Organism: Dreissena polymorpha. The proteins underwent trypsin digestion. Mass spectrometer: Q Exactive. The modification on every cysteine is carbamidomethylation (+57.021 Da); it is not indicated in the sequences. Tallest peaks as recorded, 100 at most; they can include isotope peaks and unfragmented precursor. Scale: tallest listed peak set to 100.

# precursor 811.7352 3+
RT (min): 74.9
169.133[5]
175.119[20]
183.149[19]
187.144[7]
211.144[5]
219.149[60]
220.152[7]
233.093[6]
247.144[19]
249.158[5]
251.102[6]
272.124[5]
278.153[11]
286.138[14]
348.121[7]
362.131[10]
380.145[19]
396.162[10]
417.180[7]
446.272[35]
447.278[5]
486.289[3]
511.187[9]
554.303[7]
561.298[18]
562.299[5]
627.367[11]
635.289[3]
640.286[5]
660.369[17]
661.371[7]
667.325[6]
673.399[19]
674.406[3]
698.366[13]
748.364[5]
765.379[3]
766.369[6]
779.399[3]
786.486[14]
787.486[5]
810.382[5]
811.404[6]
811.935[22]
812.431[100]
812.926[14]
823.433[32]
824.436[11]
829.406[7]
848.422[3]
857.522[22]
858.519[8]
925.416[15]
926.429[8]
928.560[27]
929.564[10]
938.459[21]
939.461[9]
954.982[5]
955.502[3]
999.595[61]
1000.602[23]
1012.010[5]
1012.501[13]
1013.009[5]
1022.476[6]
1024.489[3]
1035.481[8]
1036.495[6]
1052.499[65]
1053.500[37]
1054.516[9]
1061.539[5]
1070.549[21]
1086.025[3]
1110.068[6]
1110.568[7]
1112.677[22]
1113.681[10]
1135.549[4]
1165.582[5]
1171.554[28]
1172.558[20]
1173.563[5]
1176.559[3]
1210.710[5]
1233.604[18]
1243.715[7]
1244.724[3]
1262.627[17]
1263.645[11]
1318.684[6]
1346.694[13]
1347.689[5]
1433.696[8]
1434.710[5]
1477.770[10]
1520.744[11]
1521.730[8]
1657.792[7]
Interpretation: FVDGLMIHSGNPINDYVDTAVR
Confidence: almost certain
Modified residues: none; Calculated monoisotopic mass: 2432.1794 Da; Matched intensity: 43%; Cleavages seen: 13 of 21; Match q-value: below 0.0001; Source protein: 40S ribosomal protein S3 (DPMN_117223, A0A9D4KPG3); Location: 152-173; Neutral mass: 2432.184 Da; Residues whose order the peaks leave open: F1-V2, D3-I7, G10-N11, T19-V21
Ions assigned:
| m/z | ion |
|---|---|
| 175.119 | y1 |
| 446.272 | y4 |
| 561.298 | y5 |
| 660.369 | y6 |
| 823.433 | y7 |
| 938.459 | y8 |
| 1052.499 | y9 |
| 1165.582 | y10 |
| 1262.627 | y11 |
| 1433.696 | y13 |
| 1520.744 | y14 |
| 1657.792 | y15 |
| 829.406 | y15++ |
| 247.144 | b2 |
| 1171.554 | b11 |
| 748.364 | b14++ |
| 1035.481 | y9-NH3 |
| 219.149 | a2 |
| 183.149 | PI-CO internal |
| 211.144 | PI internal |
| 272.124 | VDG internal |
| 286.138 | DGL internal |
| 396.162 | HSGN internal |
| 417.180 | DGLM internal |
| 220.152 | a2 13C |
| 447.278 | y4 13C |
| 562.299 | y5 13C |
| 661.371 | y6 13C |
| 824.436 | y7 13C |
| 939.461 | y8 13C |
| 1053.500 | y9 13C |
| 1172.558 | b11 13C |
| 1173.563 | b11 13C2 |
| 1434.710 | y13 13C |